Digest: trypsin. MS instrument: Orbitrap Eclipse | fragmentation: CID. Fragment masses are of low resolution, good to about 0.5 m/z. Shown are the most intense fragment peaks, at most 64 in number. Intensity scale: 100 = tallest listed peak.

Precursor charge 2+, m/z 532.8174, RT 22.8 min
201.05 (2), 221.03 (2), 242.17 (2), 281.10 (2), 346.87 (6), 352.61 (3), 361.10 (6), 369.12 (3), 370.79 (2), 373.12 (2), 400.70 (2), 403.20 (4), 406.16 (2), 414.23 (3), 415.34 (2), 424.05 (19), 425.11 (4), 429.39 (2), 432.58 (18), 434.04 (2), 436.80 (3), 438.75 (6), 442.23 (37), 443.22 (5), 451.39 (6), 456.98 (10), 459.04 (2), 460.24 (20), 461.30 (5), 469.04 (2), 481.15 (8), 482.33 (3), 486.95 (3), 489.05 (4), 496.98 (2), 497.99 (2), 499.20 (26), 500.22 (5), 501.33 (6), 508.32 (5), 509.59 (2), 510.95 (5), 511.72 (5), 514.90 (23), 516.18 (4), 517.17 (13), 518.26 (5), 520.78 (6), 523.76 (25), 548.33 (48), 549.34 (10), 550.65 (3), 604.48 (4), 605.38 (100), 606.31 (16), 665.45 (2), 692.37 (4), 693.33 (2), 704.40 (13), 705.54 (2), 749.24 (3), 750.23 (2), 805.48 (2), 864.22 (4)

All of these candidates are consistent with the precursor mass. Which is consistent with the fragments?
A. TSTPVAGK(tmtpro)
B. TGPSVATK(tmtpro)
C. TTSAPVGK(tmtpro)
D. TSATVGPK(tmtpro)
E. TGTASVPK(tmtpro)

Choice D, TSATVGPK(tmtpro). b and y ions matched in the spectrum: 4 for A, 3 for B, 6 for C, 12 for D and 6 for E.

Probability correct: 0.99
Annotated peaks: 451.39: y1 | 548.33: y2 | 605.38: y3 | 704.40: y4 | 403.20: y5^2 | 438.75: y6^2 | 361.10: b4 | 460.24: b5 | 517.17: b6 | 442.23: b5-H2O | 499.20: b6-H2O | 523.76: precursor-H2O^2 | 443.22: b5-H2O+i | 461.30: b5+i | 500.22: b6-H2O+i | 518.26: b6+i | 549.34: y2+i | 606.31: y3+i | 705.54: y4+i